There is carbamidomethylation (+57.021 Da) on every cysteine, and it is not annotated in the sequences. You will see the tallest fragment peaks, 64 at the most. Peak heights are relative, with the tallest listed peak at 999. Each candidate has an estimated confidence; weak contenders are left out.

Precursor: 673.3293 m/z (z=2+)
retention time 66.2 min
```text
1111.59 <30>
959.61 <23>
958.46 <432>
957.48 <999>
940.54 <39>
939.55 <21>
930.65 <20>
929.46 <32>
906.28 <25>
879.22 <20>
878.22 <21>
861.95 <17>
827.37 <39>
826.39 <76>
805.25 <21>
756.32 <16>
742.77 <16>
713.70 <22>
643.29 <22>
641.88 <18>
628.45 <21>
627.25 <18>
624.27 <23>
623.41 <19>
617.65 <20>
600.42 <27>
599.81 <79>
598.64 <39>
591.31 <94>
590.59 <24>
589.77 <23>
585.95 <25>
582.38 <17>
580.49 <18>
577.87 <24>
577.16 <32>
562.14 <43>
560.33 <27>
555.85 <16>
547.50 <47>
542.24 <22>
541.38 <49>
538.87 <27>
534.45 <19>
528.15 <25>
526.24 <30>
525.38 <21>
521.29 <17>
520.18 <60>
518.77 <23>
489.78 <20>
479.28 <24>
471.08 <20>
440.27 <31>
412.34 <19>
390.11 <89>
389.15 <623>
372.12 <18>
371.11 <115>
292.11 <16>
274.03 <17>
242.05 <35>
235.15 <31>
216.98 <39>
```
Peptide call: RLGLTGGGNMPGSE
Posterior probability: 0.99
Alternatives: nothing close
PTMs: none | Theoretical neutral mass: 1344.6456 Da | Error: -1.2 ppm | Matched intensity: 72% | Backbone bonds with an ion: 6 of 13 | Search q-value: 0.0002 | Protein: Plasma membrane ATPase 1 (pma1, P09627) | Protein positions: 581-594 | Measured neutral mass: 1344.644 Da
Labelled peaks:
235.15 → y(2)
292.11 → y(3)
389.15 → y(4)
520.18 → y(5)
805.25 → y(9)
906.28 → y(10)
440.27 → b(4)
541.38 → b(5)
826.39 → b(9)
957.48 → b(10)
1111.59 → b(12)
216.98 → y(2)-H2O
371.11 → y(4)-H2O
939.55 → b(10)-H2O
940.54 → b(10)-NH3
929.46 → a(10)
372.12 → y(4)-H2O 13C
390.11 → y(4) 13C
521.29 → y(5) 13C
542.24 → b(5) 13C
827.37 → b(9) 13C
958.46 → b(10) 13C

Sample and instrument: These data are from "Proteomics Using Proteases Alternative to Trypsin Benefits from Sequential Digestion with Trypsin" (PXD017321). In terms of species, the sample is from Schizosaccharomyces pombe OY26. Sample conditions: strain: oy26; material: whole cell lysate; extract: in-gel digest with GluC. The peptides come from proteins digested with Glu-C. Precursors were fragmented using CID; instrument: LTQ Orbitrap Elite. Fragments were measured at unit resolution, so match them within 0.5 m/z.